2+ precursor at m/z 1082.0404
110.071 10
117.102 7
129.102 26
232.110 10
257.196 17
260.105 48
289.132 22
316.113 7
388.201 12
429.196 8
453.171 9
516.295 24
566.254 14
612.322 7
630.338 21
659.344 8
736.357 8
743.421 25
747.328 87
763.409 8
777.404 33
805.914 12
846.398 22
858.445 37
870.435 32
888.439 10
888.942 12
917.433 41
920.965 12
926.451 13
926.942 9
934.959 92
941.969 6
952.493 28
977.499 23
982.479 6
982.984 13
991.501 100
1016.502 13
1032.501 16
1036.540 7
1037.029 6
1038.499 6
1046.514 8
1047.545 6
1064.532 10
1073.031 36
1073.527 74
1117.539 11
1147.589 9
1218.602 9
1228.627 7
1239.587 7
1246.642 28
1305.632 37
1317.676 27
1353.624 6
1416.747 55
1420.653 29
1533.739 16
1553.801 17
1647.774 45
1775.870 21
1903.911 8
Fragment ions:
747.33 → y6+
846.40 → y7+
917.43 → y8+
1016.50 → y9+
1117.54 → y10+
1218.60 → y11+
1305.63 → y12+
1420.65 → y13+
1533.74 → y14+
1647.77 → y15+
1775.87 → y16+
888.44 → y16++
952.49 → y17++
1032.50 → y18++
260.11 → b2+
388.20 → b3+
516.30 → b4+
630.34 → b5+
743.42 → b6+
858.45 → b7+
1046.51 → b9+
1246.64 → b11+
1317.68 → b12+
659.34 → b12++
1416.75 → b13+
1553.80 → b14+
777.40 → b14++
805.91 → b15++
870.44 → b16++
934.96 → b17++
991.50 → b18++
612.32 → b5-H2O+
1228.63 → b11-H2O+
926.45 → b17-NH3++
982.98 → b18-NH3++
232.11 → a2+
1073.03 → precursor-H2O++
1073.53 → precursor-NH3++
257.20 → int(KK)
289.13 → int(C(+57.02)K)
316.11 → int(GEE)
429.20 → int(GEEI)
453.17 → int(HGEE)
110.07 → Imm-H
888.94 → y16++ 13C
Matches:
#1 VC(+57.02)KKNLDSTTVAVHGEEIY: 99%
Formula: C93H151N25O32S
Precursor mass error: -0.7 ppm
Bond coverage: 18 of 18
Source protein: Cysteine and glycine-rich protein 1 (CSRP1, P21291)
Residues: 39-57

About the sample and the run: The sample was obtained from Homo sapiens. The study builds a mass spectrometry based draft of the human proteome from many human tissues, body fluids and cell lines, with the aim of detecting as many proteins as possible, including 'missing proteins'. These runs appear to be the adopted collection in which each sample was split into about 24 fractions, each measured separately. MS/MS fragmentation: HCD.